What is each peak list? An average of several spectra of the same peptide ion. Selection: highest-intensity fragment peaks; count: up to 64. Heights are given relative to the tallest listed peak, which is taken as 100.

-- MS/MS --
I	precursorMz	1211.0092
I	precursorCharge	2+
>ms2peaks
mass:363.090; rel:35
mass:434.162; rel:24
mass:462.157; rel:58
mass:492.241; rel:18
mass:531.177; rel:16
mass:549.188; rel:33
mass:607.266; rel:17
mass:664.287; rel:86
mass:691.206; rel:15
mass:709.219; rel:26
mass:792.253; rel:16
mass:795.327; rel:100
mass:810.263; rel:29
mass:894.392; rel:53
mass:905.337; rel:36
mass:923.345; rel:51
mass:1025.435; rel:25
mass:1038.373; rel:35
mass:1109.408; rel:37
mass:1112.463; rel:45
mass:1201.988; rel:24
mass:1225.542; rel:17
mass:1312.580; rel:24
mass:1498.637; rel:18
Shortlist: {"C[Carbamidomethyl]SDVSC[Carbamidomethyl]TIDASLSMVMGDDMVK": "99%"}
Mods: carbamidomethylation on C1 and carbamidomethylation on C6 | Elemental formula: C95H161N25O38S5 | Explained intensity: 100% | Bond coverage: 16 of 21 | Residues whose order the peaks leave open: C1-D3, D19-K22
Peak annotations: 492.241 [y4] | 607.266 [y5] | 664.287 [y6] | 795.327 [y7] | 894.392 [y8] | 1025.435 [y9] | 1112.463 [y10] | 1225.542 [y11] | 1312.580 [y12] | 1498.637 [y14] | 363.090 [b3] | 462.157 [b4] | 549.188 [b5] | 709.219 [b6] | 810.263 [b7] | 923.345 [b8] | 1038.373 [b9] | 1109.408 [b10] | 531.177 [b5-H2O] | 691.206 [b6-H2O] | 792.253 [b7-H2O] | 905.337 [b8-H2O] | 434.162 [a4] | 1201.988 [precursor-H2O++]

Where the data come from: Organism(s): Zea mays. The data were collected using CID fragmentation.